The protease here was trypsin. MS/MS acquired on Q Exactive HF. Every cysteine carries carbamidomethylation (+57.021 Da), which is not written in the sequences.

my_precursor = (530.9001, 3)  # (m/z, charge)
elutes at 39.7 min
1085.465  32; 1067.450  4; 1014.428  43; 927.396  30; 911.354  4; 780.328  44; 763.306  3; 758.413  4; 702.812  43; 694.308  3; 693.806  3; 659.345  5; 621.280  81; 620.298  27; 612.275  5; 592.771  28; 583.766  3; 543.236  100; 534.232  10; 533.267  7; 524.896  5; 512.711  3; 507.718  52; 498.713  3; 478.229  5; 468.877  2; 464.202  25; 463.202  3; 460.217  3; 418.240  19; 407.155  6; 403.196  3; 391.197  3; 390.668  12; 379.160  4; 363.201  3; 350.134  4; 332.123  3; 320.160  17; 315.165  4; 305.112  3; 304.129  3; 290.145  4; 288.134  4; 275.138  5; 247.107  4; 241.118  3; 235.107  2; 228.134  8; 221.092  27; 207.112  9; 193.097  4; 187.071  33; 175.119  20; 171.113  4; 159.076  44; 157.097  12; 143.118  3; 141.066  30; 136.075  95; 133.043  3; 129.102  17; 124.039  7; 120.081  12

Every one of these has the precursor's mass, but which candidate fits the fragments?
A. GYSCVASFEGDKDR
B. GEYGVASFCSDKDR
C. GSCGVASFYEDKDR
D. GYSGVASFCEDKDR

GEYGVASFCSDKDR, listed as B. Count the b and y ions that match: 5 for A, 19 for B, 4 for C and 5 for D.

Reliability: secure, 99%
Ions assigned:
| m/z | ion |
|---|---|
| 175.119 | y1 |
| 290.145 | y2 |
| 418.240 | y3 |
| 533.267 | y4 |
| 620.298 | y5 |
| 780.328 | y6 |
| 390.668 | y6^2 |
| 927.396 | y7 |
| 464.202 | y7^2 |
| 1014.428 | y8 |
| 507.718 | y8^2 |
| 1085.465 | y9 |
| 543.236 | y9^2 |
| 592.771 | y10^2 |
| 621.280 | y11^2 |
| 702.812 | y12^2 |
| 468.877 | y12^3 |
| 187.071 | b2 |
| 350.134 | b3 |
| 407.155 | b4 |
| 763.306 | y6-17 |
| 498.713 | y8-18^2 |
| 1067.450 | y9-18 |
| 534.232 | y9-18^2 |
| 583.766 | y10-18^2 |
| 612.275 | y11-18^2 |
| 693.806 | y12-18^2 |
| 332.123 | b3-18 |
| 159.076 | a2 |
| 379.160 | a4 |
| 524.896 | precursor-18^3 |
| 129.102 | internal-GV-28 |
| 143.118 | internal-VA-28 |
| 157.097 | internal-GV |
| 171.113 | internal-VA |
| 193.097 | internal-YG-28 |
| 207.112 | internal-SF-28 |
| 221.092 | internal-YG |
| 228.134 | internal-GVA |
| 235.107 | internal-SF |
| 315.165 | internal-GVAS |
| 320.160 | internal-YGV |
| 391.197 | internal-YGVA |
| 120.081 | imm(F) |
| 133.043 | imm(C(cam)) |
| 136.075 | imm(Y) |
| 694.308 | y12-18^2 isotope |